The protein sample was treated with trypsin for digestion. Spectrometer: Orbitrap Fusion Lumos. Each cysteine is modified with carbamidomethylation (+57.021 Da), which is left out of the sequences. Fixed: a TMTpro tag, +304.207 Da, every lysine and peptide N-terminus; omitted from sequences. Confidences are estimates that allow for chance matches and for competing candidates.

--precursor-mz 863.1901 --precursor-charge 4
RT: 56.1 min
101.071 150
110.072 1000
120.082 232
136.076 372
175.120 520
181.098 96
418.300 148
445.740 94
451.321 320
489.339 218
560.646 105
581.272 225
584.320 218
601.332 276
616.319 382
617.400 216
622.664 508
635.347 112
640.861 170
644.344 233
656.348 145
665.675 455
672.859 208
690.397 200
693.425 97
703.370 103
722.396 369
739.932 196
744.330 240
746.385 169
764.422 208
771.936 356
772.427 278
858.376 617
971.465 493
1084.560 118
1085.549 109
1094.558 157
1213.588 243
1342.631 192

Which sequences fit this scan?
LAQM(+15.99)CGLHIVVHADELEELINYYQDR
Estimated probability: 0.99

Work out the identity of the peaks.
101.071 Q immonium; 110.072 H immonium; 136.076 Y immonium; 175.120 y1; 418.300 b1; 489.339 b2; 560.646 b12^3+; 581.272 y4; 584.320 b13^3+; 616.319 b8^2+; 617.400 b3; 622.664 b14^3+; 665.675 b15^3+; 672.859 b9^2+; 703.370 b16^3+; 722.396 b10^2+; 744.330 y5; 746.385 b17^3+; 764.422 b4; 771.936 b11^2+; 858.376 y6; 971.465 y7; 1084.560 y8; 1094.558 b7; 1213.588 y9; 1342.631 y10